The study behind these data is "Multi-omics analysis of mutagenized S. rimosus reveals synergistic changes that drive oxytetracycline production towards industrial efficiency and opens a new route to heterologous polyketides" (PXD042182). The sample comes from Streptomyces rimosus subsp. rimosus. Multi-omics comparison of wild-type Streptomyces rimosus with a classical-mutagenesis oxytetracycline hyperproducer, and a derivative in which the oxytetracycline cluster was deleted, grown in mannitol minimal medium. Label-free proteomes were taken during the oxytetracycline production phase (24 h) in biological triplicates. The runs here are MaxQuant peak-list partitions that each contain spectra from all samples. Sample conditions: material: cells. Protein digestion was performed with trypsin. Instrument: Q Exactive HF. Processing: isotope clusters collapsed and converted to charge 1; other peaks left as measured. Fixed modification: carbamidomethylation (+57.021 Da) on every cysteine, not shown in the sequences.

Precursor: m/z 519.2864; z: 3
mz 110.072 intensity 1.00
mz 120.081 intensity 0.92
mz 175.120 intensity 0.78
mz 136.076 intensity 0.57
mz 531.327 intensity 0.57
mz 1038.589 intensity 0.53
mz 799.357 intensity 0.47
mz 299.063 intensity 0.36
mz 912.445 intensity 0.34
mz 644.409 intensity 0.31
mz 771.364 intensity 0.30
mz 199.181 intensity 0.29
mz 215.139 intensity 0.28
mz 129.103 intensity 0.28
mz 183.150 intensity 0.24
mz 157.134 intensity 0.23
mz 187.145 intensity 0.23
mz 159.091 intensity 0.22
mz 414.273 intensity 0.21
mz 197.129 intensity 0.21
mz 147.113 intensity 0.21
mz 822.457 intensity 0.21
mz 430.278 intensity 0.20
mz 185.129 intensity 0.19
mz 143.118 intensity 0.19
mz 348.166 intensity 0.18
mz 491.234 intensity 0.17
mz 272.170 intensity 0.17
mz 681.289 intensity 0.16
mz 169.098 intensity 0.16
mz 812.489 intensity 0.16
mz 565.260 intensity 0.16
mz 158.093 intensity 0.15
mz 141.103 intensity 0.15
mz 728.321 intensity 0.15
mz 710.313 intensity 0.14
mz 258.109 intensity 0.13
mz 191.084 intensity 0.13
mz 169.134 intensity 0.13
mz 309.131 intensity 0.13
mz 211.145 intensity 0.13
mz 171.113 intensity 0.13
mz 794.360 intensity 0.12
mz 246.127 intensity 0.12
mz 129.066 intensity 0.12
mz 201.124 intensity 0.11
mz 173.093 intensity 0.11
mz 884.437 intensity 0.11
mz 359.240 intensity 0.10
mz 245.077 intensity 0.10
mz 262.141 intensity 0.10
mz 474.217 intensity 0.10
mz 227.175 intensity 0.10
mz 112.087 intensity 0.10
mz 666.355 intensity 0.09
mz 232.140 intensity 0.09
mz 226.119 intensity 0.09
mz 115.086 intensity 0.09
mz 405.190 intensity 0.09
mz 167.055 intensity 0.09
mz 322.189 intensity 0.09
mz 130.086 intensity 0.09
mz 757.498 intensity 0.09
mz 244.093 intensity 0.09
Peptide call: DRPEETALLTALAR 0.99
Mods: none
Theoretical neutral mass: 1554.8366 Da
Precursor error: +0.5 ppm
Cleavages seen: 7 of 13
Source protein: Phenolphthiocerol synthesis polyketide synthase type I Pks15/1 (SRIMR7_01770, A0ABY3YSI8)
Organism: Streptomyces rimosus
Precursor neutral mass: 1554.837 Da
Residues the ladder does not order: D1-T6, L12-A13
Annotation: 175.120 [y(1)], 359.240 [y(3)], 430.278 [y(4)], 531.327 [y(5)], 644.409 [y(6)], 757.498 [y(7)], 728.321 [b(6)], 799.357 [b(7)], 912.445 [b(8)], 158.093 [y(1)-17], 710.313 [b(6)-18], 771.364 [a(7)], 112.087 [immonium R-17]